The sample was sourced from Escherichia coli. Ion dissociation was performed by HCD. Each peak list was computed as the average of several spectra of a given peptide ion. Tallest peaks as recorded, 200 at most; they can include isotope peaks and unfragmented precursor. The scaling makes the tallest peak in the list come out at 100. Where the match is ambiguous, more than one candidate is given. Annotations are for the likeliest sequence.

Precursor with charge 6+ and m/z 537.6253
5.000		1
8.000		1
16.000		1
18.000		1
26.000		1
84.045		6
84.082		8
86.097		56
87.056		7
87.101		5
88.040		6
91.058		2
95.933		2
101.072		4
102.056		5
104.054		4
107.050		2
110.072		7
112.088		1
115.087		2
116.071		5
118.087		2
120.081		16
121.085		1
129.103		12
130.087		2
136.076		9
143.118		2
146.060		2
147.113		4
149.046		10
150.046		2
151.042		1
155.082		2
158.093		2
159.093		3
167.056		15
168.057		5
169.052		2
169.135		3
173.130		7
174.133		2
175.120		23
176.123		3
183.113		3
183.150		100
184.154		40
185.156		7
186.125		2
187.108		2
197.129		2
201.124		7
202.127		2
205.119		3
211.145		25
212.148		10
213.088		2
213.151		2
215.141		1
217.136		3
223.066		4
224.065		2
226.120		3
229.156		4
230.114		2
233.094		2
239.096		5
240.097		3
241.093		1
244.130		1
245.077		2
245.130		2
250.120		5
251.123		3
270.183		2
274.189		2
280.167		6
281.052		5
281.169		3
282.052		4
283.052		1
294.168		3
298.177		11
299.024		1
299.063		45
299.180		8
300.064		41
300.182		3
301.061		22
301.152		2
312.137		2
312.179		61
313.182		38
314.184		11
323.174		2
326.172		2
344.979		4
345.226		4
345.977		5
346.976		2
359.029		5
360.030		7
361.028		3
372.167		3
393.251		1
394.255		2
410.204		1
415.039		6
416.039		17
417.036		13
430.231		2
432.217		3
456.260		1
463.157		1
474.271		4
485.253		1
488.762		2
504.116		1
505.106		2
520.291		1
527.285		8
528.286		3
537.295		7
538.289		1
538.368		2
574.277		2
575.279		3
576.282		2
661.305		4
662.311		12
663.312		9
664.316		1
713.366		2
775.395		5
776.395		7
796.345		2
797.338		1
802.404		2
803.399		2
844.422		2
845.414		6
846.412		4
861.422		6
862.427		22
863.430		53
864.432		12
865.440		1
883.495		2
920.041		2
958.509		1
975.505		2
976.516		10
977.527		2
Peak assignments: Imm-E-H2O 84.045; Imm-K-NH3 84.082; Imm-L/I 86.097; Imm-N 87.056; Imm-L/I iso1 87.101; Imm-D 88.040; Imm-E 102.056; Imm-H 110.072; Imm-R-NH3 112.088; Imm-F 120.081; Imm-F iso1 121.085; y1-NH3 158.093; Imm-W 159.093; y1 175.120; y1 iso1 176.123; y2 274.189; y3 345.226; b3 372.167; y4-H2O 456.260; y4 474.271; b4 485.253; b6 713.366; y8 883.495
Match: FSHLVEPGLNWKPTFIDEVKPVNVEAVR
Probability correct: 60%